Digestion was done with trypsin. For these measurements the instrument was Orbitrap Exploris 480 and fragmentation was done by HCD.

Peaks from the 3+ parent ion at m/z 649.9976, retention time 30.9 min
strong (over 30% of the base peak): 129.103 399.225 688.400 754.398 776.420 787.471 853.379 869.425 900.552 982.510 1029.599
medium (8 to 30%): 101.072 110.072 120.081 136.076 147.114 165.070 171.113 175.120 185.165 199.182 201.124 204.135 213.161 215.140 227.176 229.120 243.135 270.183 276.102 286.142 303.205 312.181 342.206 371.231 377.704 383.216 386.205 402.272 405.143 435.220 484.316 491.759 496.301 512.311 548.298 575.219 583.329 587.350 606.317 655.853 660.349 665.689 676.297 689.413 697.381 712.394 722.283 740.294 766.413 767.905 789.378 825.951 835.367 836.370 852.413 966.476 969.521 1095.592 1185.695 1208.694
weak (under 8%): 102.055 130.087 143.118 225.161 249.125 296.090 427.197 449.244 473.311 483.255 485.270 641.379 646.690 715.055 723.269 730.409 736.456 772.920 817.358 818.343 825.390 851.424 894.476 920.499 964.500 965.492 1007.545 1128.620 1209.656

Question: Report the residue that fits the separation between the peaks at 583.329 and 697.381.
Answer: Between the peaks lies a gap of 114.052, matching asparagine (N), for which the residue mass is 114.043.

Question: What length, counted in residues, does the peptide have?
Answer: Length: 17 residues.

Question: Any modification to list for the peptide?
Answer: Yes. Modification entry: oxidation on M1.

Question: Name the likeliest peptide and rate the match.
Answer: M[Oxidation]QESTFLILDGNSLAHR (prob. 99%)

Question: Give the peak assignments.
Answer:
mz,ion
869.43,y8
982.51,y9
754.40,y7
853.38,b7
1095.59,y10
120.08,imm(F)
175.12,y1
740.29,b6
342.21,internal ILD
583.33,y5
383.22,y3
491.76,y9++
722.28,b6-H2O
276.10,b2
405.14,b3
548.30,y10++
377.70,y7++
286.14,internal LDG
966.48,b8
312.18,y2
697.38,y6
386.21,internal NSLA
836.37,b7-H2O isotope
496.30,y4
676.30,b6-CH4SO
110.07,imm(H)
835.37,b7-H2O
101.07,imm(Q)
435.22,y8++
789.38,b7-CH4SO
575.22,b5-H2O
1208.69,y11
965.49,y9-NH3
964.50,y9-H2O
723.27,b6-NH3
851.42,y8-H2O
102.06,imm(E)
449.24,internal STFL
Probable co-eluting peptide: LGVEIVTNAVVGK, 2+, precursor 649.89. Ions: y1 147.11, b2 171.11, y2 204.14, b3 270.18, y3 303.21, b4 399.23, y4 402.27, y5 473.31, b5 512.31, y6 587.35, y7 688.40, y8 787.47, y9 900.55, y10 1029.60, y12 1185.70